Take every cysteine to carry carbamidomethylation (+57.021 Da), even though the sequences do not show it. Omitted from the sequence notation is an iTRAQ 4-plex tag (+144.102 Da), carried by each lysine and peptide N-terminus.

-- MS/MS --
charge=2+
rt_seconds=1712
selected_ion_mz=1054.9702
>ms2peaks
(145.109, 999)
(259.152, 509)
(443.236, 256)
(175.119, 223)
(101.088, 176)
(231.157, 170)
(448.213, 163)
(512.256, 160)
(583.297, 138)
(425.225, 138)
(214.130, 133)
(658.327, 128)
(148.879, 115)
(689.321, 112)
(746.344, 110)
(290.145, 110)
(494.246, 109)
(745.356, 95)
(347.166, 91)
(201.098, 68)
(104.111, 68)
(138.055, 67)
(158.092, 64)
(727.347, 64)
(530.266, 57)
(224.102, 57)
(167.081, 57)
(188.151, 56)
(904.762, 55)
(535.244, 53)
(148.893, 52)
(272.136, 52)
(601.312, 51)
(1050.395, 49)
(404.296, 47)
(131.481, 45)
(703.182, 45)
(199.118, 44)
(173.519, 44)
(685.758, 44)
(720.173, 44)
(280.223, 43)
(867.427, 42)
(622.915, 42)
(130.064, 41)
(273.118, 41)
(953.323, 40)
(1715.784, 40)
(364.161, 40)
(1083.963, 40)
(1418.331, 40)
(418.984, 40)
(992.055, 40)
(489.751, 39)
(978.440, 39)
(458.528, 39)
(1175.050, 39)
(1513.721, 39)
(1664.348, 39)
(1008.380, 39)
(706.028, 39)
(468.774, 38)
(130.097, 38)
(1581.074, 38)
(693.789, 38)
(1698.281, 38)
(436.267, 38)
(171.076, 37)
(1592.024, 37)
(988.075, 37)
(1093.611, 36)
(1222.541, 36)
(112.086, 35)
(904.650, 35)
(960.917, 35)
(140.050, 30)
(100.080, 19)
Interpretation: NPSSAGSWNSGSSGPGSTGN[Deamidated]R [confident]
Modifications: deamidation on N20
Chemical formula: C81[13C]3H129N28[15N]O35
Calculated mass: 2107.9277 Da
Precursor error: -0.9 ppm
Explained intensity: 59%
Cleavages seen: 13 of 20
Taxon: Homo sapiens
Order not fixed by the main ion series: P2-S3, W8-S13, P15-G16
Annotated peaks:
- y1, 175.119
- y2, 290.145
- y3, 347.166
- y4, 448.213
- y5, 535.244
- y7, 689.321
- y8, 746.344
- b1, 259.152
- b3, 443.236
- b4, 530.266
- b5, 601.312
- b6, 658.327
- b7, 745.356
- y1-NH3, 158.092
- y2-H2O, 272.136
- y2-NH3, 273.118
- b3-H2O, 425.225
- b4-H2O, 512.256
- b5-H2O, 583.297
- b7-H2O, 727.347
- a1, 231.157
- Imm-R-NH3, 112.086
- whole tag, 145.109

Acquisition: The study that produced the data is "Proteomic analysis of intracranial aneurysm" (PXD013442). Species sampled: Homo sapiens. Sample conditions: material: brain vessel tissue; groups in itraq mix: control and three intracranial aneurysm subgroups (pooled). The peptides result from digestion with trypsin. Mass spectrometer LTQ Orbitrap, fragmentation HCD.